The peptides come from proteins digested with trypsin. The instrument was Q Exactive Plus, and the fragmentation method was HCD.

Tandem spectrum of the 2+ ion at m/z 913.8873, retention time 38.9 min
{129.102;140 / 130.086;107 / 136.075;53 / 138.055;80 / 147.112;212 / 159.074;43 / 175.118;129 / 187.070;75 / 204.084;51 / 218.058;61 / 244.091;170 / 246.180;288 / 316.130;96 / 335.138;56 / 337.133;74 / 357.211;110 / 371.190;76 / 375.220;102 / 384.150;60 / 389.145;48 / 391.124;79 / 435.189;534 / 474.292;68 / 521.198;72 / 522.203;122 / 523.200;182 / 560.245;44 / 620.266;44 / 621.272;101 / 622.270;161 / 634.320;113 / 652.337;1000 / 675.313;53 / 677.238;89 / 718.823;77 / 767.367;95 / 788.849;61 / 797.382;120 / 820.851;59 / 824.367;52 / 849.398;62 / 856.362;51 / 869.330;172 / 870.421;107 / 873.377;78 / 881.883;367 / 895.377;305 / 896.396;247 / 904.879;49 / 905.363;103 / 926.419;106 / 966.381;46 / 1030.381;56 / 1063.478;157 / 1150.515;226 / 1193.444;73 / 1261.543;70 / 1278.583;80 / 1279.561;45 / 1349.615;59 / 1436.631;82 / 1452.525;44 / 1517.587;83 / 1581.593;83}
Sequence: DAGM[Oxidation]SAQSHEYC[Carbamidomethyl]VEVK
Match confidence: high
Molecular formula: C74H115N21O29S2; Precursor error: -0.6 ppm; Share of listed intensity explained: 49%; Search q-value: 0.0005; Measured neutral mass: 1825.760 Da; Order not shown by the fragments: none
Peak annotations:
{129.102;140 y1-H2O / 130.086;107 y1-NH3 / 136.075;53 imm(Y) / 138.055;80 unassigned / 147.112;212 y1 / 159.074;43 a2 / 175.118;129 unassigned / 187.070;75 b2 / 204.084;51 unassigned / 218.058;61 unassigned / 244.091;170 b3 / 246.180;288 y2 / 316.130;96 unassigned / 335.138;56 unassigned / 337.133;74 unassigned / 357.211;110 y3-H2O / 371.190;76 unassigned / 375.220;102 y3 / 384.150;60 unassigned / 389.145;48 internal C[Carbamidomethyl]VE / 391.124;79 b4 / 435.189;534 unassigned / 474.292;68 y4 / 521.198;72 unassigned / 522.203;122 unassigned / 523.200;182 unassigned / 560.245;44 unassigned / 620.266;44 unassigned / 621.272;101 unassigned / 622.270;161 unassigned / 634.320;113 y5 / 652.337;1000 unassigned / 675.313;53 y11++ / 677.238;89 b12++ / 718.823;77 y12++ / 767.367;95 unassigned / 788.849;61 y14-CH4SO++ / 797.382;120 y6 / 820.851;59 y14++ / 824.367;52 y15-CH4SO++ / 849.398;62 unassigned / 856.362;51 y15++ / 869.330;172 unassigned / 870.421;107 unassigned / 873.377;78 unassigned / 881.883;367 precursor-CH4SO++ / 895.377;305 unassigned / 896.396;247 unassigned / 904.879;49 precursor-H2O++ / 905.363;103 precursor-NH3++ / 926.419;106 y7 / 966.381;46 b10-CH4SO / 1030.381;56 b10 / 1063.478;157 y8 / 1150.515;226 y9 / 1193.444;73 b11 / 1261.543;70 y10-NH3 / 1278.583;80 y10 / 1279.561;45 unassigned / 1349.615;59 y11 / 1436.631;82 y12 / 1452.525;44 b13 / 1517.587;83 b14-CH4SO / 1581.593;83 b14}